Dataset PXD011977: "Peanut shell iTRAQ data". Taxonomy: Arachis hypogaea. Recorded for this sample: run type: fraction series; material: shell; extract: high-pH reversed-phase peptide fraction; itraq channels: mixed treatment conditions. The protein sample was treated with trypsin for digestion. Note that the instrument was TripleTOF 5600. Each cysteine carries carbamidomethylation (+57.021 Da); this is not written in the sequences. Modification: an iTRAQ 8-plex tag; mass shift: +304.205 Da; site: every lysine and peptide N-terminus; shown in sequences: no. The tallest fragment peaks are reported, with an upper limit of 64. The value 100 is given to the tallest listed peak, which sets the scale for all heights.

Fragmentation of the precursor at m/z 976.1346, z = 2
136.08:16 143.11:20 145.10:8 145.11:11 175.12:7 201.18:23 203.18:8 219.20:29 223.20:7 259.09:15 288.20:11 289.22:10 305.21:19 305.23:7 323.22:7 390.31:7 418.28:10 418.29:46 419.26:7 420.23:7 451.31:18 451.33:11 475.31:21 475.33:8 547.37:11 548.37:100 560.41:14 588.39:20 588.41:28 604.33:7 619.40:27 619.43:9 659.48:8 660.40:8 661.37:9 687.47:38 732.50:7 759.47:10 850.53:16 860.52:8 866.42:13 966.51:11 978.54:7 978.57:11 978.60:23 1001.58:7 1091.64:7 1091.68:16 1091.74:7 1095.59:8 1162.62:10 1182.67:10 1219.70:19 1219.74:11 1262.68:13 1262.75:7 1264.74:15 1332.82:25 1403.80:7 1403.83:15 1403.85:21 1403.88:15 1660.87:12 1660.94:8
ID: IGLVYQIQIAPK
Match probability: 0.99
PTMs: only the fixed ones
Molecular formula: C78[13C]14H155N21[15N]2O22
Calculated monoisotopic mass: 1950.2127 Da
Bond coverage: 9 of 11
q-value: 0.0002
From protein: SCP2 domain-containing protein (Ahy_B06g086022, A0A444YWH7)
Residues: 33-44
Organism: Arachis hypogaea
Order not shown by the fragments: L3-V4, P11-K12
Assigned peaks: y2 (548.37), y4 (732.50), y8 (1264.74), b1 (418.29), b2 (475.31), b4 (687.47), b5 (850.53), b6 (978.60), b7 (1091.68), b8 (1219.74), b9 (1332.82), b10 (1403.85), a1 (390.31), a3 (560.41), immonium Y (136.08)